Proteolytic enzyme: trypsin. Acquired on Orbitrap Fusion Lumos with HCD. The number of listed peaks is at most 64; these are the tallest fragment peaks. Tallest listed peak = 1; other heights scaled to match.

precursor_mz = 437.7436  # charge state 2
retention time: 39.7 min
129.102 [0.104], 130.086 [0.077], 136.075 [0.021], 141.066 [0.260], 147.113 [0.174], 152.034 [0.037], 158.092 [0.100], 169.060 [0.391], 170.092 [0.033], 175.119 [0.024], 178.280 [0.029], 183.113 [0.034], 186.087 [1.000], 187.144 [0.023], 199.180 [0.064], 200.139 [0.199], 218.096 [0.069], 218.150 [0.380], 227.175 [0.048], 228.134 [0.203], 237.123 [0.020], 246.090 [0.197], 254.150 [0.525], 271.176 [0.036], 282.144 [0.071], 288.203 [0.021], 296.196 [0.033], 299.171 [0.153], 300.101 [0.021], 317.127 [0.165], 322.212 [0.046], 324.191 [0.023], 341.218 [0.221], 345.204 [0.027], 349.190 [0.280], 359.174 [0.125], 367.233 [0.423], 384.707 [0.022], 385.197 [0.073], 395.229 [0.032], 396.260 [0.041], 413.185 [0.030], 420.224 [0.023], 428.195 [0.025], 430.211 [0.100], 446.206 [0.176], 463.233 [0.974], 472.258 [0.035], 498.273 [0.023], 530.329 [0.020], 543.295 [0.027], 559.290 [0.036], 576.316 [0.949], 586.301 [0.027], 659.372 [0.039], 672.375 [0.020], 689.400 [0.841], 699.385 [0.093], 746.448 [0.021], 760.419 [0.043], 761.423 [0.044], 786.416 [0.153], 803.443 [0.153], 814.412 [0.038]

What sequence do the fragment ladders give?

Neutral mass 873.473 Da (precursor m/z 437.7436, 2+).

y ladder, starting at 19.018 for water plus a proton, read from the C-terminus:
y1 147.113: +128.095 = K
y2 218.150: +71.037 = A
y3 349.190: +131.040 = M
y4 463.233: +114.043 = N
y5 576.316: +113.083 = L/I
y6 689.400: +113.084 = L/I
y7 803.443: +114.043 = N
From the end of the y ladder to the whole peptide (MH+): 71.04 = A

Beginning at a proton (1.007), read the b ions from the N-terminus:
b2 186.087: +185.080 = a gap (could be A + N, or G + Q, in either order)
b3 299.171: +113.084 = L/I

The matched peptide is ANLLNMAK, calculated mass 873.474 Da. The masses do not tell L from I, so that choice is not read from the ladders.

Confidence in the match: very high, 99%
Interpreted peaks: {"147.11": "y1+", "218.15": "y2+", "349.19": "y3+", "463.23": "y4+", "576.32": "y5+", "689.40": "y6+", "345.20": "y6++", "803.44": "y7+", "186.09": "b2+", "299.17": "b3+", "129.10": "y1-H2O+", "130.09": "y1-NH3+", "200.14": "y2-H2O+", "446.21": "y4-NH3+", "559.29": "y5-NH3+", "672.38": "y6-NH3+", "786.42": "y7-NH3+", "169.06": "b2-NH3+", "282.14": "b3-NH3+", "395.23": "b4-NH3+", "158.09": "a2+", "271.18": "a3+", "199.18": "LL-CO internal", "218.10": "NM-CO internal", "227.18": "LL internal", "228.13": "NL internal", "246.09": "NM internal", "317.13": "NMA internal", "341.22": "NLL internal", "359.17": "LNM internal", "430.21": "LNMA internal", "472.26": "LLNM internal"}